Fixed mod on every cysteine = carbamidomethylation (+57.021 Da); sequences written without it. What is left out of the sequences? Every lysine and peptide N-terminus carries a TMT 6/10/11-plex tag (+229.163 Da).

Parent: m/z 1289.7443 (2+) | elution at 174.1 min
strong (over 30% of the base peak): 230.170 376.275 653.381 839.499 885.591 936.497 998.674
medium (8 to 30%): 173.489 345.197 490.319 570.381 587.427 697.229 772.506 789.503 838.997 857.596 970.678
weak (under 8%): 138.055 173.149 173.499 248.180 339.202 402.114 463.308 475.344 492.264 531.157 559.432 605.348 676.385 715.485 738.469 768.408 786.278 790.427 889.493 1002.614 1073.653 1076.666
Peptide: KQGLLPLTFADPADYNK
ID confidence: 0.99
Could also be: none
Formula: C111[13C]12H195N24[15N]3O32 | Calculated mass: 2577.4775 Da | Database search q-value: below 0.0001
Peak annotations: 230.170 is cleaved tag, 376.275 is y1, 490.319 is y2, 559.432 is a1, 587.427 is b1, 653.381 is y3, 715.485 is b2, 768.408 is y4, 772.506 is b3, 857.596 is a4, 885.591 is b4, 936.497 is y6, 970.678 is a5, 998.674 is b5

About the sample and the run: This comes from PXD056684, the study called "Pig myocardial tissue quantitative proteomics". Source species: Sus scrofa domesticus. The peptides come from proteins digested with trypsin. Instrument: Orbitrap Fusion (fragmentation by HCD).